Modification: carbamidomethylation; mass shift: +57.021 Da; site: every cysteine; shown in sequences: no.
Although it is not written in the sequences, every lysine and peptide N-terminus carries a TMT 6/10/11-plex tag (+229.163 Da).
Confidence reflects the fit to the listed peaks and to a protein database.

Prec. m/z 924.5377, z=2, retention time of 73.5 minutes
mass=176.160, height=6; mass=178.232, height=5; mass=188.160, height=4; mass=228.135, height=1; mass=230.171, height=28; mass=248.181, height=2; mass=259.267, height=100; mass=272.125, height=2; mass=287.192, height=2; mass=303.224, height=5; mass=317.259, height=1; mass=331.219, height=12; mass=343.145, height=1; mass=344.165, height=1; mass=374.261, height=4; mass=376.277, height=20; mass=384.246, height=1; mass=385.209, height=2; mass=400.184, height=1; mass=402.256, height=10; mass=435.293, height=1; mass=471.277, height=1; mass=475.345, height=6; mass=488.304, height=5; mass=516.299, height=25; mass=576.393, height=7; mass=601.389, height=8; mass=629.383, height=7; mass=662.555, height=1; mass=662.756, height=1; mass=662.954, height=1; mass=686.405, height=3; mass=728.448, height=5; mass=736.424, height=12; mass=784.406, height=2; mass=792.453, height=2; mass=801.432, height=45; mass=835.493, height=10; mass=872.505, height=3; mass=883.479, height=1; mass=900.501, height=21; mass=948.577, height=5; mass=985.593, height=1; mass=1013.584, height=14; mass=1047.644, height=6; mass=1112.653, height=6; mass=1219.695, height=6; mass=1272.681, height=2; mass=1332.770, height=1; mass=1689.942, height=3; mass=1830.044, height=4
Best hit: TANIGDVIVCTVK
How sure: 99%
Lower-ranked matches: n/a
Theoretical neutral mass: 1847.0592 Da; Error: +0.9 ppm; Explained intensity: 66%; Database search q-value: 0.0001; From protein: Large ribosomal subunit protein uL14 (rplN, P12875); Species: Bacillus subtilis; Precursor neutral mass: 1847.061 Da
Peaks accounted for: 228.135 int. NI, 230.171 cleaved tag, 272.125 int. GDV, 303.224 a1, 331.219 b1, 374.261 a2, 376.277 y1, 384.246 b2-18, 385.209 int. IGDV, 400.184 int. NIGD, 402.256 b2, 475.345 y2, 488.304 a3, 516.299 b3, 576.393 y3, 601.389 a4, 629.383 b4, 686.405 b5, 736.424 y4, 784.406 b6-17, 801.432 b6, 835.493 y5, 872.505 a7, 883.479 b7-17, 900.501 b7, 948.577 y6, 985.593 a8, 1013.584 b8, 1047.644 y7, 1112.653 b9, 1219.695 y9, 1272.681 b10, 1332.770 y10

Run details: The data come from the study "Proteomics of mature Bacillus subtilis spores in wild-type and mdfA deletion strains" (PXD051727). Sampled organism(s): Bacillus subtilis PY79. The sample: strain: PY79; material: mature spores; extract: high pH reversed-phase peptide fraction; fraction: 5. Proteolytic enzyme: trypsin. Spectra from Orbitrap Fusion.